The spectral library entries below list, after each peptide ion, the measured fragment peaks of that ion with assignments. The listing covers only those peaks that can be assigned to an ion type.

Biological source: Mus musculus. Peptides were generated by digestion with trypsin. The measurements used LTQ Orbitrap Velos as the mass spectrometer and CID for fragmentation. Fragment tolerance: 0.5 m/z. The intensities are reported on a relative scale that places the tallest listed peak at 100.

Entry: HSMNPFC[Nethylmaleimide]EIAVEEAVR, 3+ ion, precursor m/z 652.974
274.17	19.2 "y2"
345.19	9.9 "y3"
471.71	8.2 "b7²⁺"
474.29	22.6 "y4"
536.26	8.1 "b8²⁺"
593.05	54.7 "b9²⁺"
603.28	44.0 "y5"
604.29	9.6 "y5 isotope"
628.59	100.0 "b10²⁺"
678.28	36.3 "b11²⁺"
702.35	36.1 "y6"
742.66	45.6 "b12²⁺"
773.36	46.1 "y7"
807.13	37.7 "b13²⁺"
842.63	97.3 "b14²⁺"
1071.29	20.8 "b8"
Estimated confidence: 99%

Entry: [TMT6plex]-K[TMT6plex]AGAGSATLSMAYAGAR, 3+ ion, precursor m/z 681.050
358.31	10.5 "b3²⁺"
393.81	15.9 "b4²⁺"
422.40	16.4 "b5²⁺"
466.02	55.5 "b6²⁺"
501.45	62.7 "b7²⁺"
537.40	25.1 "y5"
542.79	25.7 "b8-H2O²⁺"
552.04	100.0 "b8²⁺"
599.93	22.6 "y12²⁺"
608.51	92.9 "b9²⁺"
651.77	35.2 "b10²⁺"
675.29	77.1 "precursor-H2O³⁺"
717.64	21.6 "b11²⁺"
739.33	25.7 "y7"
740.32	11.1 "y7 isotope"
753.22	54.1 "b12²⁺"
826.33	72.8 "y8"
827.40	41.0 "y8 isotope"
834.78	33.5 "b13²⁺"
870.24	18.9 "b14²⁺"
939.43	23.0 "y9"
940.52	17.7 "y9 isotope"
1040.49	24.1 "y10"
1111.50	7.9 "y11"
Estimated confidence: 99%